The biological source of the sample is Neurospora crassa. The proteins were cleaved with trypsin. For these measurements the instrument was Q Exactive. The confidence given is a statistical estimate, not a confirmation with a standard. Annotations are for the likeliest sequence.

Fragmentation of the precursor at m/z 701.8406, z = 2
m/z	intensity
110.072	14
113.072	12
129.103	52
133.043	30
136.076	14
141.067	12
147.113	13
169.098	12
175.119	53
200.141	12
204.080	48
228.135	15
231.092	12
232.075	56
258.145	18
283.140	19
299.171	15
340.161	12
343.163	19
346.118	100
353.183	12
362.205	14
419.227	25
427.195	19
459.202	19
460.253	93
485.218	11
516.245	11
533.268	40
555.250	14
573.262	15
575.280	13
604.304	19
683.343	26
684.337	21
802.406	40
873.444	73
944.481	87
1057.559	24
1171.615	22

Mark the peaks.
175.119,y1 +R
460.253,y4 +GVE
575.280,y5 +D
802.406,y7 +VQ
873.444,y8 +A
944.481,y9 +A
1057.559,y10 +L
1171.615,y11 +N
232.075,b2 +C(+57.02)A
346.118,b3 +N
459.202,b4 +L
343.163,y6-H2O(2+)
133.043,a1
204.080,a2
200.141,int(NL-CO)
228.135,int(NL)
299.171,int(ANL)

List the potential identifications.
C(+57.02)ANLAAVQDGVER (secure)

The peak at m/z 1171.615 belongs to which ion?
The identity of the m/z 1171.615 peak is y11: the last 11 residues (NLAAVQDGVER), charge 1+.

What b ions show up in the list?
b2, b3 and b4.

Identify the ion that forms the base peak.
Peak at m/z 346.118, assigned b3: the first 3 residues (CAN), charge 1+.